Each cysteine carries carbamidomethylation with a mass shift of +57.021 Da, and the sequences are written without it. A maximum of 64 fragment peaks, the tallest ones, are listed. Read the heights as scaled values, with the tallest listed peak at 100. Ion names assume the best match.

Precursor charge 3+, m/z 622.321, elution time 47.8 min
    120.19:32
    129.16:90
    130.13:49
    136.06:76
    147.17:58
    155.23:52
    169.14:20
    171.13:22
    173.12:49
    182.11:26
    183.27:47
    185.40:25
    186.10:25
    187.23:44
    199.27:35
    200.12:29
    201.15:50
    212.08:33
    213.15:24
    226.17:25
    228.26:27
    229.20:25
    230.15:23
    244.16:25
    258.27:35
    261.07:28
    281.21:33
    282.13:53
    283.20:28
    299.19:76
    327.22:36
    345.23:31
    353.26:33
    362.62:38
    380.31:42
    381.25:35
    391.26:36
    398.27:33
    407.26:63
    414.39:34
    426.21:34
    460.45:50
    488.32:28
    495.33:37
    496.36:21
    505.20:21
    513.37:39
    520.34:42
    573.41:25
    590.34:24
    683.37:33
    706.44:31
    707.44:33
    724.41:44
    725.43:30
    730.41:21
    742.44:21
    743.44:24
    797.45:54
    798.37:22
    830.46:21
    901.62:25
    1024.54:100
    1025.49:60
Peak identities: none
Proposed sequence: unknown

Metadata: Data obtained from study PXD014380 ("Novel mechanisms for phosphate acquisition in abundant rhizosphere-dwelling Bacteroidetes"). Source species: Flavobacterium sp. 316. Sample conditions: strain: DSM2064 (UW101); treatment: phosphate deplete; dose: 50 µM KH2PO4; medium: Minimal A medium with glucose. Cleaved with trypsin. The mass spectrometer used for acquisition was Orbitrap Fusion ETD. Fragment m/z values are accurate only to about 0.5.